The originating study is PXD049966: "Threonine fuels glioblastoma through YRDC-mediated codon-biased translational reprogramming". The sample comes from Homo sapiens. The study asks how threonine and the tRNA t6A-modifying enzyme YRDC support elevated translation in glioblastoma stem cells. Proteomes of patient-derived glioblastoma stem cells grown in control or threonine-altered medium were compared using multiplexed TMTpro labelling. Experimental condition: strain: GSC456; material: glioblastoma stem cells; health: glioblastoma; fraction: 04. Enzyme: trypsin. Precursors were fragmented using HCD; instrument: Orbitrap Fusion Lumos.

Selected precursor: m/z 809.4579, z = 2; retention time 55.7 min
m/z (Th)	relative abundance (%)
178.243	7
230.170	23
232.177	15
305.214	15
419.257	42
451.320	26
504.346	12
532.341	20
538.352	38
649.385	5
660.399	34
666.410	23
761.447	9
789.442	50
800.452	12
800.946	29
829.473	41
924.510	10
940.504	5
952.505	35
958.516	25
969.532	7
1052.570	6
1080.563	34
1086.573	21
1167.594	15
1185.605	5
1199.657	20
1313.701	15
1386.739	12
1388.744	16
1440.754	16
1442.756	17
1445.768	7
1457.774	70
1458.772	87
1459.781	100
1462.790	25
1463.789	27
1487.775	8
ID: [TMTpro]-NLQEYQSK[TMTpro], probability 99%
PTMs: a TMTpro tag on the N-terminus and a TMTpro tag on K8; Chemical formula: C59[13C]14H118N14[15N]4O22; Precursor mass error: -0.4 ppm; Bond coverage: 7 of 7; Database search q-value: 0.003; Protein's organism: Homo sapiens; Stretches of unproven order: none
Explained peaks: 305.214 = cleaved tag, 419.257 = b1, 451.320 = y1, 504.346 = a2, 532.341 = b2, 538.352 = y2, 649.385 = y3-17, 660.399 = b3, 666.410 = y3, 761.447 = a4, 789.442 = b4, 800.452 = precursor-18^2+, 800.946 = precursor-17^2+, 829.473 = y4, 924.510 = a5, 940.504 = y5-18, 952.505 = b5, 958.516 = y5, 1052.570 = a6, 1080.563 = b6, 1086.573 = y6, 1167.594 = b7, 1199.657 = y7